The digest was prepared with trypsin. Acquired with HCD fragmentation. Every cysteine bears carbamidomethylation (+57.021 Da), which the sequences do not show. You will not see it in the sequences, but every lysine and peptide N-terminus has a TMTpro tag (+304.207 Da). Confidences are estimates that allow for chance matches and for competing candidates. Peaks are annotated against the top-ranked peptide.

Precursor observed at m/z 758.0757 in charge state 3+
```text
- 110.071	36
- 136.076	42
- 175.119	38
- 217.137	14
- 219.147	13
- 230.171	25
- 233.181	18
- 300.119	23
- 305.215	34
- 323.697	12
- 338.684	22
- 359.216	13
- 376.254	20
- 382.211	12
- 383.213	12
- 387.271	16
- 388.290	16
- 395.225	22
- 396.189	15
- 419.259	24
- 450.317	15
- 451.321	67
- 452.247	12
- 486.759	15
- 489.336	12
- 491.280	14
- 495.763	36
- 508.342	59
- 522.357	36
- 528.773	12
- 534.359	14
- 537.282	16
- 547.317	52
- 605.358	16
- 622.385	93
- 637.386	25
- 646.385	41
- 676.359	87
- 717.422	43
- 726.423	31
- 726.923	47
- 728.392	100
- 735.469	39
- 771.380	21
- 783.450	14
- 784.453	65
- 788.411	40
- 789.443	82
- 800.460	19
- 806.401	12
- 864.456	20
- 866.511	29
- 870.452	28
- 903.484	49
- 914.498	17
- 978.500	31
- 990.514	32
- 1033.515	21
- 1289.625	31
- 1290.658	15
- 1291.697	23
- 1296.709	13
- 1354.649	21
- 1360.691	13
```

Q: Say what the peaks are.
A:
| m/z | ion |
|---|---|
| 305.215 | tag ion |
| 419.259 | b1 |
| 451.321 | y1 |
| 508.342 | y2 |
| 547.317 | b2 |
| 605.358 | y3-NH3 |
| 622.385 | y3 |
| 676.359 | b3 |
| 735.469 | y4 |
| 789.443 | b4 |
| 866.511 | y5 |
| 903.484 | b5 |
| 990.514 | b6 |
| 1289.625 | b9-H2O |

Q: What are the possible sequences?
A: NQELNSTESVMINGK
Probability correct: 0.99

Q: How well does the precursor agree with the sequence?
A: Against the calculated m/z of 758.0748, the error is +1.2 ppm.